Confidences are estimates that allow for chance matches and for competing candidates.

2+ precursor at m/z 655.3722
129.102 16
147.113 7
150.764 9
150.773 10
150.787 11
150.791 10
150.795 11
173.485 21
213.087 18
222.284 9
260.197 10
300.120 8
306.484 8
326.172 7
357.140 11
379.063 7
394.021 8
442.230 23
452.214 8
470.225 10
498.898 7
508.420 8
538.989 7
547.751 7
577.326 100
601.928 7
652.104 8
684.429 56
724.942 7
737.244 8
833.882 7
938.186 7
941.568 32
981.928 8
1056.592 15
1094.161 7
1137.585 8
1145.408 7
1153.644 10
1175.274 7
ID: GVPDSGIPDLVLK [99%]
Modified residues: none | Error: +0.7 ppm | Matched intensity: 55% | Cleavages seen: 6 of 12 | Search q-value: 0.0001 | Residues whose order the peaks leave open: G1-V2, S5-I7, P8-V11
Labelled peaks: {"577.326": "y11++", "684.429": "y6", "941.568": "y9", "213.087": "internal-PD", "129.102": "a2", "1056.592": "y10", "357.140": "internal-PDSG", "260.197": "y2", "1153.644": "y11", "470.225": "internal-PDSGI", "300.120": "internal-PDS", "147.113": "y1", "326.172": "internal-IPD"}

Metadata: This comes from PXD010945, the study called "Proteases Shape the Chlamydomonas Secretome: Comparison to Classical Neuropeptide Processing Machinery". The analysed material came from Chlamydomonas reinhardtii. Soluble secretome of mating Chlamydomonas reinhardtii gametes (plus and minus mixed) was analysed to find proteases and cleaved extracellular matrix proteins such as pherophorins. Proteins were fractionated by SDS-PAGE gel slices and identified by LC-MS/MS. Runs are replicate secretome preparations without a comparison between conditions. Sample details: material: soluble secretome of mating gametes; extract: SDS-PAGE gel slice, tryptic digest. Digestion: trypsin. Instrument used: Orbitrap Fusion.